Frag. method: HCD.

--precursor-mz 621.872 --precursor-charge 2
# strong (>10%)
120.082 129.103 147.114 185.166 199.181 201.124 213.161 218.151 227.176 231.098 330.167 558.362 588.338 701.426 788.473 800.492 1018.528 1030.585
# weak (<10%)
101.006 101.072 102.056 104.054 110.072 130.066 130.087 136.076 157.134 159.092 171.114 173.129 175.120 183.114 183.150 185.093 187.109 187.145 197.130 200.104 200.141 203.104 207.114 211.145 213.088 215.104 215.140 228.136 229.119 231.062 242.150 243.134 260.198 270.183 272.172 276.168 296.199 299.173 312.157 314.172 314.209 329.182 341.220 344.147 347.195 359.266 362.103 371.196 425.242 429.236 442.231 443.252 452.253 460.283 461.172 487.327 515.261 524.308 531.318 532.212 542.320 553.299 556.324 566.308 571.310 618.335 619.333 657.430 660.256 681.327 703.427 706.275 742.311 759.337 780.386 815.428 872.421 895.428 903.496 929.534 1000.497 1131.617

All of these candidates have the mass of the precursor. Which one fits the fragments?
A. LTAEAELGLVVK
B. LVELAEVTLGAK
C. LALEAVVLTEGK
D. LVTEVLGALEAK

Option D: LVTEVLGALEAK.

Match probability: 0.99
Fragment annotation: 102.056 -> immonium E, 129.103 -> y1-H2O, 130.087 -> y1-NH3, 147.114 -> y1, 185.166 -> a2, 200.141 -> y2-H2O, 201.124 -> y2-NH3, 213.161 -> b2, 218.151 -> y2, 242.150 -> internal LGA, 270.183 -> internal VLG, 296.199 -> b3-H2O, 314.172 -> internal ALE, 314.209 -> b3, 329.182 -> y3-H2O, 330.167 -> y3-NH3, 341.220 -> internal VLGA, 347.195 -> y3, 371.196 -> internal GALE, 425.242 -> b4-H2O, 429.236 -> internal VTEV, 443.252 -> b4, 460.283 -> y4, 524.308 -> b5-H2O, 531.318 -> y5, 542.320 -> b5, 556.324 -> y11-H2O++, 571.310 -> y6-NH3, 588.338 -> y6, 701.426 -> y7, 800.492 -> y8, 929.534 -> y9, 1030.585 -> y10